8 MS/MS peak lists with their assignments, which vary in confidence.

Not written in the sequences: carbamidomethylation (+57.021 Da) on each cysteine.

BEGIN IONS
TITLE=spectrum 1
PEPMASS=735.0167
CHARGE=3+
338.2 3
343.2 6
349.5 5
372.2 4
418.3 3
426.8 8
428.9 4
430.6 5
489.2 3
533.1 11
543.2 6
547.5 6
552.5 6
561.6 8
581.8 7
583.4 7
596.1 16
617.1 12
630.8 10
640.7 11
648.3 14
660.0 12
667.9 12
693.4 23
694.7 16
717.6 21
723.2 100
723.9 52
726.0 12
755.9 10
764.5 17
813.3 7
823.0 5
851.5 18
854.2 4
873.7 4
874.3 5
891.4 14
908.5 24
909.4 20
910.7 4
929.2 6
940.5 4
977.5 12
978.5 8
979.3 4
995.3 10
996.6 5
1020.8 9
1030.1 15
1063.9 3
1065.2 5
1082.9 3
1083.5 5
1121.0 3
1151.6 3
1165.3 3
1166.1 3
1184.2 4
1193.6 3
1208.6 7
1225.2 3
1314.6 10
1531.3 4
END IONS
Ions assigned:
- y6, 693.4
- y7, 764.5
- y8, 851.5
- y9, 908.5
- y10, 995.3
- b8, 873.7
- b10++, 561.6
- b11, 1208.6
- b12++, 648.3
- b15++, 755.9
- y9-NH3, 891.4
- y10-H2O, 977.5
- y12-H2O++, 583.4
- b10-H2O++, 552.5
- b11-H2O++, 596.1
- b13-H2O++, 667.9
- a4, 418.3
- y10-H2O isotope, 978.5
Candidate: TKSENGLE[Methyl]FTSSGSANTETTK (uncertain) / TKSE[Methyl]NGLEFTSSGSANTETTK (outside chance)
Precursor neutral mass: 2202.028 Da

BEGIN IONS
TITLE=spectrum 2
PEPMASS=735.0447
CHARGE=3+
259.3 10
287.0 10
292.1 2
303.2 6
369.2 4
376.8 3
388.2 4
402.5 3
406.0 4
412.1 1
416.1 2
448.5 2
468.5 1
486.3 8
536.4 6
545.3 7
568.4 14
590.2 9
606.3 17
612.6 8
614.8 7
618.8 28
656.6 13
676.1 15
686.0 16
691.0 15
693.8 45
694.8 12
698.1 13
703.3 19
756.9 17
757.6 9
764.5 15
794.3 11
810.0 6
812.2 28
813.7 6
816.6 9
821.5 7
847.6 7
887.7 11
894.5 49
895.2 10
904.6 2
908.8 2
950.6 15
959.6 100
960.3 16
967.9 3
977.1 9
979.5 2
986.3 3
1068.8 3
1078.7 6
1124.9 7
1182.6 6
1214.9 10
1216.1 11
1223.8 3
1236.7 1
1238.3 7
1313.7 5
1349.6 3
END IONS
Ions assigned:
- y3, 369.2
- y11++, 568.4
- y12++, 618.8
- y13, 1349.6
- y14++, 756.9
- y16++, 894.5
- b2, 287.0
- b3, 416.1
- b5, 691.0
- b10, 1182.6
- b12++, 698.1
- b17++, 986.3
- b4-H2O, 545.3
- a3, 388.2
- y15-NH3++ or y15-H2O++, 812.2
Candidate: [Delta:H(2)C(2)]-FLEFQYLTGGLVDPEVHGR (probable)
PTMs: an acetaldehyde adduct on the N-terminus
Precursor mass error: +0.6 ppm
Backbone bonds with an ion: 10 of 18
Protein's organism: Homo sapiens
Precursor neutral mass: 2202.112 Da
Residues the ladder does not order: F1-L2, F4-Q5, L11-V12, D13-V16, G18-R19

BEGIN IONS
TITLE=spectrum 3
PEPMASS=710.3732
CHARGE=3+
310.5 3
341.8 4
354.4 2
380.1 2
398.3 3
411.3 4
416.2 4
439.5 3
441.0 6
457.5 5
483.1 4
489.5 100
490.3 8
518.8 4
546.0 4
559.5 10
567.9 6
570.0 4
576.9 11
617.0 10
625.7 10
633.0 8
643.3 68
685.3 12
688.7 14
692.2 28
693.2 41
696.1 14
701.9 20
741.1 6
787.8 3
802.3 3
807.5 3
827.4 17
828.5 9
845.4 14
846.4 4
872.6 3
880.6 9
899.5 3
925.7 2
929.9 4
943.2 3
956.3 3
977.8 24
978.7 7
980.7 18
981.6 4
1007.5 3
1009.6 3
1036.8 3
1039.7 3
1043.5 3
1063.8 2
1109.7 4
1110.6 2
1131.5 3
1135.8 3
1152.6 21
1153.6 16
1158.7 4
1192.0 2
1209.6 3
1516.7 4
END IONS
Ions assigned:
- y8, 880.6
- y8++, 441.0
- y9, 977.8
- y9++, 489.5
- y10++, 546.0
- y13++, 693.2
- b7, 845.4
- b10, 1152.6
- b10++, 576.9
- b11++, 625.7
- b15++, 807.5
- b7-H2O, 827.4
- b10-H2O++, 567.9
- b5 or y12++, 643.3
- b7-H2O isotope, 828.5
- b7 isotope, 846.4
- y9 isotope, 978.7
- b10 isotope, 1153.6
Candidate: NHM[Dioxidation]DITTPPLPPVAPEVLR (outside chance)
Precursor neutral mass: 2128.098 Da

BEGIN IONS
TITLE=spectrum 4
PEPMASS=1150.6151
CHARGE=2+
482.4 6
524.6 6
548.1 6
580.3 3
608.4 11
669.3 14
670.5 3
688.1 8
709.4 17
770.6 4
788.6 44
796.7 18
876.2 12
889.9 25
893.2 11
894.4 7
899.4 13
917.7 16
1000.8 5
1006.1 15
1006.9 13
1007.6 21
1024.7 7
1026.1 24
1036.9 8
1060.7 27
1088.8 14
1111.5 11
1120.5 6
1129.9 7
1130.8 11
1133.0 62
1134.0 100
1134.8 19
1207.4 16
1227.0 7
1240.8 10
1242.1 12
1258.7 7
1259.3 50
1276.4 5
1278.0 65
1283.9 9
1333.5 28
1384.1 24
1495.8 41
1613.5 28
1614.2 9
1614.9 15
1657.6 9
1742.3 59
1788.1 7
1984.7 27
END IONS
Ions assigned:
- y7, 788.6
- y8, 917.7
- y14++, 796.7
- b5, 608.4
- b6, 709.4
- b12, 1384.1
- b14, 1614.2
- b15, 1742.3
- y7-H2O, 770.6
- y9-H2O, 1000.8
- y10-H2O, 1129.9
- y10-NH3, 1130.8
- y11-H2O, 1258.7
- y16-H2O, 1788.1
Candidate: [Delta:H(2)C(2)]-LLEIITTTIEETETQNQGIK (uncertain)
Precursor neutral mass: 2299.216 Da

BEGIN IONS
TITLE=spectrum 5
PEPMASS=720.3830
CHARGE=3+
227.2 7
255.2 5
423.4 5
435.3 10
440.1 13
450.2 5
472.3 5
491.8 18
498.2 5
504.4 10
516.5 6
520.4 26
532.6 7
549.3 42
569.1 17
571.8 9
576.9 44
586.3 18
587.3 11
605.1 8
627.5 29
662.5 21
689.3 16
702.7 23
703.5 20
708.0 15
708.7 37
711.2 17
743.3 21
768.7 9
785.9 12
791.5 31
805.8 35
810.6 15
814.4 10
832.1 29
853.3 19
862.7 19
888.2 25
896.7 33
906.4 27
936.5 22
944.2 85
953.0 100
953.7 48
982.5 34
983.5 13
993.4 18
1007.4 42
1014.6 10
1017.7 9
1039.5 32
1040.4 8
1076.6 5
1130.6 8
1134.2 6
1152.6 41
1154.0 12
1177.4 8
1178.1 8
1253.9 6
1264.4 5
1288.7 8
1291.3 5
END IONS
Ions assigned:
- y3, 435.3
- y4, 549.3
- y6, 791.5
- y7, 906.4
- y8, 1007.4
- y8++, 504.4
- y14++, 832.1
- y15++, 896.7
- y16++, 953.0
- y17++, 1017.7
- b2, 255.2
- b7, 853.3
- b8, 982.5
- b8++, 491.8
- b9, 1039.5
- b9++, 520.4
- b10, 1152.6
- b10++, 576.9
- b11++, 627.5
- b14++, 805.8
- b15++, 862.7
- b16++, 936.5
- b17++, 993.4
- a2, 227.2
- b8 isotope, 983.5
- b9 isotope, 1040.4
Candidate: [Delta:H(2)C(2)]-VELESRLEGLTDEINFLR (favoured)
Precursor neutral mass: 2158.127 Da

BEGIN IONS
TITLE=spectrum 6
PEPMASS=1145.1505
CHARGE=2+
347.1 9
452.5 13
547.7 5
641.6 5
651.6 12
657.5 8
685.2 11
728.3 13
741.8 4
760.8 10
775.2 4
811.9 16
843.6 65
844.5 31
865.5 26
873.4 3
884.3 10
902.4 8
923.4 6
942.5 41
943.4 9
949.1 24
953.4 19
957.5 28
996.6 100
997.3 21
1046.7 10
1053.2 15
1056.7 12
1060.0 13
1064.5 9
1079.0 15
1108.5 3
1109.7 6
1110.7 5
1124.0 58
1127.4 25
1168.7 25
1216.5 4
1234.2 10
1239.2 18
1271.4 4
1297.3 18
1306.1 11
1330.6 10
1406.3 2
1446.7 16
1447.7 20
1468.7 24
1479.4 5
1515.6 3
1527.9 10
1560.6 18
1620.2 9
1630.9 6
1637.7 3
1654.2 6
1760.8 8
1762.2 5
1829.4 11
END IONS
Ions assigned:
- y7, 843.6
- y8, 942.5
- y10, 1168.7
- y13, 1468.7
- y20++, 996.6
- y21++, 1053.2
- b5, 452.5
- b16, 1446.7
- b19, 1760.8
- b18-NH3, 1630.9
- y7 isotope, 844.5
- y8 isotope, 943.4
Candidate: IAIPGLAGAGNSVLLVSNLNPE[Methyl]R (outside chance)
Precursor neutral mass: 2288.286 Da

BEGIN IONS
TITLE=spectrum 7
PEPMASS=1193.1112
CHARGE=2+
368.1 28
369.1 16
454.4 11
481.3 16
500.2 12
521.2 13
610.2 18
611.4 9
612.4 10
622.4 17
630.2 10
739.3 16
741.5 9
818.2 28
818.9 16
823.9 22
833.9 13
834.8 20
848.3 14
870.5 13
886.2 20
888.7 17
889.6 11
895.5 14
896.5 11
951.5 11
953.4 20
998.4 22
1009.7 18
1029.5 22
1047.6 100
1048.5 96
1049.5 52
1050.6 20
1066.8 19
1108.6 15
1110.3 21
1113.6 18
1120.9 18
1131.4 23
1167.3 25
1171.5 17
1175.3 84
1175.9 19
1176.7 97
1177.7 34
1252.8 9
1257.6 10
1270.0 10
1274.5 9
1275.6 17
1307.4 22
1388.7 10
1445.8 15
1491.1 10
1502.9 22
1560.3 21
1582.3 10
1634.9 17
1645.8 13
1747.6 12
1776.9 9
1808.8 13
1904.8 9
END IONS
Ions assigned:
- y9, 1110.3
- y15++, 888.7
- b5, 610.2
- b8, 953.4
- b11, 1275.6
- b12, 1388.7
- b11-H2O, 1257.6
- a4, 481.3
- b6 or y6, 739.3
- y14++ or b14++, 823.9
- b5 isotope, 611.4
Candidate: NHRTTEAE[Methyl]PKPLEEPKHETK (outside chance) / NHRTTE[Methyl]AEPKPLEEPKHETK (outside chance)
Precursor neutral mass: 2384.208 Da

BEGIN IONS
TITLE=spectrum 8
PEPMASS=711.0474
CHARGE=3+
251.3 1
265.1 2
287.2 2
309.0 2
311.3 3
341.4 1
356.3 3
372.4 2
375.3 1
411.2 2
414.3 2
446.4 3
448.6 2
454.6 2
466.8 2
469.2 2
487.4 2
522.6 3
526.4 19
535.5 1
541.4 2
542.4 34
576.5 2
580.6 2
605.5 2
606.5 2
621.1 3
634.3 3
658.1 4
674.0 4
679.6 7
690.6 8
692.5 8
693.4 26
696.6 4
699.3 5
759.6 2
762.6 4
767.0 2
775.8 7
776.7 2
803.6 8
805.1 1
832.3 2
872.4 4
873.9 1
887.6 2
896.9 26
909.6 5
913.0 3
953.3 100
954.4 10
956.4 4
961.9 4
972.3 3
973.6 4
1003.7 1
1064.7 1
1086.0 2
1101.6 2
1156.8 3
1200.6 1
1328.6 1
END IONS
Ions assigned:
- y7, 803.6
- y14++, 832.3
- y15++, 896.9
- y16++, 953.3
- b10, 1200.6
- b6-H2O, 692.5
- b6-NH3, 693.4
Candidate: [Delta:H(2)C(2)]-TVLELQYVLDKLGDDEVR (favoured)
Precursor neutral mass: 2130.120 Da

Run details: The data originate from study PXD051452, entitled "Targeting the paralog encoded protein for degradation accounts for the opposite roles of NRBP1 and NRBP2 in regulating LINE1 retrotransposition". The sample was sourced from Homo sapiens. The study asks how the paralogous pseudokinases NRBP1 and NRBP2 regulate LINE1 retrotransposition. Endogenous NRBP1/2 was immunoprecipitated from MCF-7 cells with an antibody recognising both proteins and compared with a normal rabbit IgG control, in three replicates, to define the interactome. Protease for the digest: trypsin. MS2 resolution: low (0.5 m/z tolerance).